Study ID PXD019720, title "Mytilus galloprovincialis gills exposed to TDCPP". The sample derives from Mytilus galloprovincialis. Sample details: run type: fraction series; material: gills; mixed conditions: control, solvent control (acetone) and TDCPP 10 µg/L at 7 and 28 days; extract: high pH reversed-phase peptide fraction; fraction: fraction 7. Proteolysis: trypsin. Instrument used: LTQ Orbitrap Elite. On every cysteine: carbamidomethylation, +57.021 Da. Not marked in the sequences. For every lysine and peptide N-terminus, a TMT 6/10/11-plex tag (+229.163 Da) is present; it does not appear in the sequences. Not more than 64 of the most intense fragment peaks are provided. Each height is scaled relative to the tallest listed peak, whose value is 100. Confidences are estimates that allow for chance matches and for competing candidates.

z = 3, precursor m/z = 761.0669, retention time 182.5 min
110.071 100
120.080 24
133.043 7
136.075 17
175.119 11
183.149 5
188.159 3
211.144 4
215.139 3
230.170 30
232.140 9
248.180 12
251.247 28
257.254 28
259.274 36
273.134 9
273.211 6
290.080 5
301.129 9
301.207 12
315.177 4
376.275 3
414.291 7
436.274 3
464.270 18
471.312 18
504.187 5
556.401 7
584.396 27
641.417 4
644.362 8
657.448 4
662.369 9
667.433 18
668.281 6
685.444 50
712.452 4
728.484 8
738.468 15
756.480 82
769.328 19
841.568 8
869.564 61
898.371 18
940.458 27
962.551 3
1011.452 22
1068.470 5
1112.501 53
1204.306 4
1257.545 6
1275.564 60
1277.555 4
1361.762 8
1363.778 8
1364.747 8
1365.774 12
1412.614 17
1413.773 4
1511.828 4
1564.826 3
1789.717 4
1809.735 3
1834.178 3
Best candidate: AIGLTALHYTLETFCEGR
Certainty: 0.99
Could also be: none
PTMs: only the fixed ones
Formula: C99[13C]4H162N25[15N]O30S
Calculated mass: 2280.1775 Da
Explained intensity: 74%
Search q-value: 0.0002
Source protein: Uncharacterized protein (AM593_08280, A0A3L5TT80)
Protein positions: 126-143
Species: Mytilus galloprovincialis
Observed mass: 2280.179 Da
Peaks accounted for:
110.071 100 immonium H
120.080 24 immonium F
133.043 7 immonium C(cam)
136.075 17 immonium Y
175.119 11 y1
183.149 5 unknown
188.159 3 unknown
211.144 4 unknown
215.139 3 int(LT)
230.170 30 intact tag
232.140 9 y2
248.180 12 unknown
251.247 28 unknown
257.254 28 unknown
259.274 36 unknown
273.134 9 int(HY-CO)
273.211 6 a1
290.080 5 int(CE)
301.129 9 int(HY)
301.207 12 b1
315.177 4 unknown
376.275 3 unknown
414.291 7 b2
436.274 3 unknown
464.270 18 unknown
471.312 18 b3
504.187 5 y4-NH3
556.401 7 a4
584.396 27 b4
641.417 4 unknown
644.362 8 unknown
657.448 4 a5
662.369 9 unknown
667.433 18 b5-H2O
668.281 6 y5
685.444 50 b5
712.452 4 unknown
728.484 8 a6
738.468 15 b6-H2O
756.480 82 b6
769.328 19 y6
841.568 8 a7
869.564 61 b7
898.371 18 y7
940.458 27 unknown
962.551 3 unknown
1011.452 22 y8
1068.470 5 unknown
1112.501 53 y9
1204.306 4 unknown
1257.545 6 y10-H2O
1275.564 60 y10
1277.555 4 unknown
1361.762 8 unknown
1363.778 8 unknown
1364.747 8 unknown
1365.774 12 unknown
1412.614 17 y11
1413.773 4 unknown
1511.828 4 unknown
1564.826 3 unknown
1789.717 4 unknown
1809.735 3 unknown
1834.178 3 unknown